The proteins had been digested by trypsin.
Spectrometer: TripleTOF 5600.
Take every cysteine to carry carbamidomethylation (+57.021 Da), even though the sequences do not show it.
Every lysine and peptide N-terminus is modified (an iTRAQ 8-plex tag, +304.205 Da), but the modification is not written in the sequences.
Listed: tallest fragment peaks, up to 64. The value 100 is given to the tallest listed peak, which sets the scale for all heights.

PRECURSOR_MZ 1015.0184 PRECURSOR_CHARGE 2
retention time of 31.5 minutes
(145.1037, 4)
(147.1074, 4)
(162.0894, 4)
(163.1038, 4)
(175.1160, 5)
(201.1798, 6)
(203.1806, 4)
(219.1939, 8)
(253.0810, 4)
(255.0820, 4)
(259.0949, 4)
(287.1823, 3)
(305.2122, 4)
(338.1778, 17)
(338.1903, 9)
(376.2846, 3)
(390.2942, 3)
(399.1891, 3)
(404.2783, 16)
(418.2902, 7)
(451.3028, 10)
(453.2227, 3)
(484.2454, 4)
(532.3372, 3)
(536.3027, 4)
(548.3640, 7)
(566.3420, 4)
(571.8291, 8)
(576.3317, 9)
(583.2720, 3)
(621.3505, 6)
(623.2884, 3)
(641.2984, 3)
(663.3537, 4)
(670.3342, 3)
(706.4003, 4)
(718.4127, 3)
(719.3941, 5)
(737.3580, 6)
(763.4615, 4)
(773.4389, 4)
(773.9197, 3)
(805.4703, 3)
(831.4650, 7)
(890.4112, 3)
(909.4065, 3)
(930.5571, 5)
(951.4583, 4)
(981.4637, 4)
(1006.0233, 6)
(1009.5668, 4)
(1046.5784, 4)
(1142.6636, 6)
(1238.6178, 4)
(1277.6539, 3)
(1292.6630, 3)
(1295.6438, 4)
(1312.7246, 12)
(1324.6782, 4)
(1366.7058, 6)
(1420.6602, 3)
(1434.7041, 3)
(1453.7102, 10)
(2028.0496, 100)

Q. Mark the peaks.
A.
* 175.12 = y1
* 338.18 = y2
* 737.36 = y6
* 1238.62 = y10
* 1295.64 = y11
* 1453.71 = y13
* 404.28 = b1
* 576.33 = b3
* 663.35 = b4
* 1292.66 = b10
* 376.28 = a1
* 1006.02 = prec-H2O++
* 305.21 = cleaved tag

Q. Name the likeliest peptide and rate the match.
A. VGDSAGWTTLGNIDYR, probability 0.99